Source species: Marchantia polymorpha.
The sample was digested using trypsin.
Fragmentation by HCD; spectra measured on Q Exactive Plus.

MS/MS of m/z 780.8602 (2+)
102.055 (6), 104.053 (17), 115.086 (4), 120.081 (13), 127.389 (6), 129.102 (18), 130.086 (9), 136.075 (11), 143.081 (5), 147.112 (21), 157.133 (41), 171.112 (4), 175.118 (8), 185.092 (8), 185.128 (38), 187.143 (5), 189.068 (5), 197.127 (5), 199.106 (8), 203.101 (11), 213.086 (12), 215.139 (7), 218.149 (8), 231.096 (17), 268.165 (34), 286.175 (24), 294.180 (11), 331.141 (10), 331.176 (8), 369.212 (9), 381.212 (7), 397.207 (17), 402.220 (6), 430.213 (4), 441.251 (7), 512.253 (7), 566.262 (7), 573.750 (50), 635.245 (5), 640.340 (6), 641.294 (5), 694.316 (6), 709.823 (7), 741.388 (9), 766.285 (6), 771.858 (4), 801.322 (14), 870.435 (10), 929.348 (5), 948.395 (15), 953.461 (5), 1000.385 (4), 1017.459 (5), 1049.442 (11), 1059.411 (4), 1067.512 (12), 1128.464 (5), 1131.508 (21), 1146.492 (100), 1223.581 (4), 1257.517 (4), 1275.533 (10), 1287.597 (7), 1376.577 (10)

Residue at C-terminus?
K, lysine.

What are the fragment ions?
147.11 [y1], 218.15 [y2], 381.21 [y3], 512.25 [y4], 641.29 [y5], 801.32 [y6], 948.40 [y7], 1146.49 [y9], 573.75 [y9^2], 1275.53 [y10], 1376.58 [y11], 185.13 [b2], 286.18 [b3], 129.10 [y1-H2O], 130.09 [y1-NH3], 1257.52 [y10-H2O], 268.17 [b3-H2O], 397.21 [b4-H2O], 157.13 [a2], 171.11 [int(PT-CO)], 187.14 [int(LT-CO)], 197.13 [int(LT-H2O)], 199.11 [int(PT)], 203.10 [int(TE-CO)], 213.09 [int(TE-H2O)], 215.14 [int(LT)], 231.10 [int(TE)], 635.25 [int(PTFC(cam)E)], 766.29 [int(PTFC(cam)EM)], 102.06 [imm. E], 104.05 [imm. M], 120.08 [imm. F], 136.08 [imm. Y]

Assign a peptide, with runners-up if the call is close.
ALTEPTFC(cam)EMYAK
Assignment confidence: very strong

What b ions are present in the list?
b2 and b3.

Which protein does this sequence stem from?
Eukaryotic translation initiation factor 4 gamma 2 (AXG93_2145s1300, A0A176VZX5), residues 1811 to 1823; the same sequence is also encoded elsewhere (other genes: 1).